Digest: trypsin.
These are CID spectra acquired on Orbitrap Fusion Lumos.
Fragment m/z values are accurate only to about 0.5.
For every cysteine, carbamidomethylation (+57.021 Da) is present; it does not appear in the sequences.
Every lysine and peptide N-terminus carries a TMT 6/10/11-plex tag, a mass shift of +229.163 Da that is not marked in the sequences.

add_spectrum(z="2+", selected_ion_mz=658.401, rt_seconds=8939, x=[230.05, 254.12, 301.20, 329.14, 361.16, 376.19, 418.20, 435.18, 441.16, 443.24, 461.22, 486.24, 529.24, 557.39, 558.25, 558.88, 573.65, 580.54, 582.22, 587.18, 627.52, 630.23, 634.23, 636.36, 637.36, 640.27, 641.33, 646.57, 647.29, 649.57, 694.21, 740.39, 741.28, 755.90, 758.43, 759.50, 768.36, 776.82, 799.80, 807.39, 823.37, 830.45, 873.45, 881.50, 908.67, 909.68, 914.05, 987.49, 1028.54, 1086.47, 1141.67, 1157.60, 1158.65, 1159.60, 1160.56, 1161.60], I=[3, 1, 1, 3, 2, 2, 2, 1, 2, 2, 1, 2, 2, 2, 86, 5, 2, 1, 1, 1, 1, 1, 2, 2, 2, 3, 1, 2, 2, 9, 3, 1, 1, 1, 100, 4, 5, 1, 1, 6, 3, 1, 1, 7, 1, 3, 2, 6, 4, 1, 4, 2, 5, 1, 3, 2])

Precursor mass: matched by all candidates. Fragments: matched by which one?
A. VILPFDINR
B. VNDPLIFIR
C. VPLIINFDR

Answer B: VNDPLIFIR.

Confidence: 99%
Peak annotations: 329.14 b1, 418.20 y3-NH3, 435.18 y3, 443.24 b2, 558.25 b3, 649.57 p-H2O++, 758.43 y6, 759.50 y6 isotope, 768.36 b5, 881.50 b6, 987.49 y8, 1028.54 b7, 1141.67 b8